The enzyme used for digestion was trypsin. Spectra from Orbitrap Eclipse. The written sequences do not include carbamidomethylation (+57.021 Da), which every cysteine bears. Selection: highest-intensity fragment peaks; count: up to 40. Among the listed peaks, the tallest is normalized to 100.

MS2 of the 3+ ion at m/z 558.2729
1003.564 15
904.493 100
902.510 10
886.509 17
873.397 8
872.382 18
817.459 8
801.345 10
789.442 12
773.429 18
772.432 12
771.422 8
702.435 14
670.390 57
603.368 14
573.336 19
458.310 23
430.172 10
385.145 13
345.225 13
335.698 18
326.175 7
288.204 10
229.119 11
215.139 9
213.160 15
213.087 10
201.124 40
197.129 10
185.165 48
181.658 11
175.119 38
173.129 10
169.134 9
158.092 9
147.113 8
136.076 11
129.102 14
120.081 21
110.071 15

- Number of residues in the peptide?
  The peptide is 14 residues long.

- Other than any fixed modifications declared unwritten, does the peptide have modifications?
  No, there is none to report.

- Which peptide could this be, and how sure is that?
    EYHELEAMPDLVAR | high, 99%

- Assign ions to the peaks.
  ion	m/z
y6+	670.390
y1+	175.119
y4+	458.310
y5+	573.336
y6++	335.698
b7+	872.382
H immonium	110.071
y3+	345.225
Y immonium	136.076
b6+	801.345
b3+	430.172
y1-NH3+	158.092
Further peaks fit a co-eluting peptide: IVSDVAMILR (2+), giving b2+ 213.160, y2+ 288.204, y5+ 603.368, y6+ 702.435, y7+ 817.459, y8+ 904.493, y9+ 1003.564